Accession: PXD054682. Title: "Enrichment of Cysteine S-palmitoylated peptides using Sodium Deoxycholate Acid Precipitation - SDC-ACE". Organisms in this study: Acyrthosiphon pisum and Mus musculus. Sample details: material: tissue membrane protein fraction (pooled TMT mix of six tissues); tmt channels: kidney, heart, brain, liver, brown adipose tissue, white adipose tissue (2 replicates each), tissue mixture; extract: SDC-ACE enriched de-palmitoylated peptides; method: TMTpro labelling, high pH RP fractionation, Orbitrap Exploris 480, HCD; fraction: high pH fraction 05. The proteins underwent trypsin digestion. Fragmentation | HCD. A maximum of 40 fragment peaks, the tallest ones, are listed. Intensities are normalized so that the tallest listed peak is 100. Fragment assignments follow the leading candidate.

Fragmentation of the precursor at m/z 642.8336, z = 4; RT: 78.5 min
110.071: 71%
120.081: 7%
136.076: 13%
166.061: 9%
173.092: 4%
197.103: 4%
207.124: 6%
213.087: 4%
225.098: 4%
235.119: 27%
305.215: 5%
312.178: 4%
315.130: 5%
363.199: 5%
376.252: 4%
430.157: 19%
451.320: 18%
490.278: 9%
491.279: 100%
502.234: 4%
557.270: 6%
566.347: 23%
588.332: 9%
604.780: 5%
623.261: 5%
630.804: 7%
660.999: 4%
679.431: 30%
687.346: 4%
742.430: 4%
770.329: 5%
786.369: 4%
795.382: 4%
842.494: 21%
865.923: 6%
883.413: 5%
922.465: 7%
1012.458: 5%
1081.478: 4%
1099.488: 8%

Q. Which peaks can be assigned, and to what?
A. 451.320 (y1) | 566.347 (y2) | 679.431 (y3) | 842.494 (y4) | 490.278 (y5^2) | 865.923 (y11^2) | 922.465 (y12^2) | 660.999 (y13^3) | 376.252 (b1) | 491.279 (b2) | 588.332 (b3) | 363.199 (b4^2) | 557.270 (b7^2) | 630.804 (b8^2) | 687.346 (b9^2) | 795.382 (b11^2) | 197.103 (internal-SH-CO) | 207.124 (internal-PH-CO) | 213.087 (internal-DP) | 225.098 (internal-SH) | 235.119 (internal-PH) | 623.261 (internal-PHLC[Carbamidomethyl]D) | 770.329 (internal-PHLC[Carbamidomethyl]DF) | 110.071 (H immonium) | 120.081 (F immonium) | 136.076 (Y immonium) | 305.215 (intact tag)

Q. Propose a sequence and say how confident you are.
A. [TMTpro]-ADPHLC[Carbamidomethyl]DFLESHYLDK[TMTpro]
Confidence: 0.99

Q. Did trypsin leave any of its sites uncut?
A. None.

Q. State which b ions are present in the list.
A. b1, b2, b3, b4, b7, b8, b9 and b11.

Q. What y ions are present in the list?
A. y1, y2, y3, y4, y5, y11, y12 and y13.

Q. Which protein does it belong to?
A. Ferritin (Q3UL79, Mus musculus), residues 122 to 137; the same sequence is also encoded elsewhere (other genes: 3).